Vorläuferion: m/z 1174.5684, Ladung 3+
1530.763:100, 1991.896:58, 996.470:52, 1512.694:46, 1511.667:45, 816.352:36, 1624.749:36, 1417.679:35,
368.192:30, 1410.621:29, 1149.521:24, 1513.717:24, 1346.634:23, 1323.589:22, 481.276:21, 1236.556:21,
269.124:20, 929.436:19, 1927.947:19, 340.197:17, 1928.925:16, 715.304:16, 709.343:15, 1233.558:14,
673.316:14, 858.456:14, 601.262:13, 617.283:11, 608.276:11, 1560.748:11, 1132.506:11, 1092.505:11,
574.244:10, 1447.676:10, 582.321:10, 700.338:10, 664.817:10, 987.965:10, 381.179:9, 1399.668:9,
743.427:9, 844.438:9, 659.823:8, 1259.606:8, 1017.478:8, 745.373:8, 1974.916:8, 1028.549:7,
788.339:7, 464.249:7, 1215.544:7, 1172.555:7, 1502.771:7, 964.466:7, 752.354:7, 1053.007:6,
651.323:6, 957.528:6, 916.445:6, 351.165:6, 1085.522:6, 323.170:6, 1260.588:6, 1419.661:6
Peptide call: SGETQAVDKTDTIAIPNGVITSSSGYITNGYM[Oxidation]SK
Match probability: 99%
Formula: C149H241N39O57S | Precursor mass error: -1.3 ppm | Matched intensity: 77% | Protein's organism: Mus musculus | Precursor neutral mass: 3520.683 Da
Labelled peaks: 269.124 [internal PNG], 368.192 [internal PNGV], 381.179 [y3], 481.276 [internal PNGVI], 574.244 [b6], 582.321 [internal PNGVIT], 601.262 [y5], 608.276 [b12-H2O 2+], 617.283 [b12 2+], 664.817 [b13-H2O 2+], 673.316 [b7], 700.338 [b14-H2O 2+], 709.343 [b14 2+], 715.304 [y6], 752.354 [y7-CH4SO], 788.339 [b8], 816.352 [y7], 916.445 [b9], 929.436 [y8], 964.466 [y19-CH4SO 2+], 987.965 [y19-NH3 2+], 996.470 [y19 2+], 1017.478 [b10], 1053.007 [y20 2+], 1085.522 [y10-CH4SO], 1092.505 [y9], 1132.506 [b11], 1149.521 [y10], 1172.555 [y11-CH4SO], 1215.544 [b12-H2O], 1233.558 [b12], 1236.556 [y11], 1323.589 [y12], 1346.634 [b13], 1399.668 [b14-H2O], 1410.621 [y13], 1417.679 [b14], 1447.676 [y14-CH4SO], 1502.771 [a15], 1511.667 [y14], 1513.717 [b15-NH3], 1530.763 [b15], 1560.748 [y15-CH4SO], 1624.749 [y15], 1927.947 [y19-CH4SO], 1974.916 [y19-NH3]

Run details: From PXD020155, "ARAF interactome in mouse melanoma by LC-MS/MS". Derived from Mus musculus. The sample: strain: NRAS-mutated mouse melanoma cells; material: cultured melanoma cells; medium: HAM F-12 with 10% fetal bovine serum; extract: anti-ARAF immunoprecipitation, on-bead tryptic digest. Digestion protease: trypsin. The measurements used Q Exactive HF-X as the mass spectrometer and HCD for fragmentation.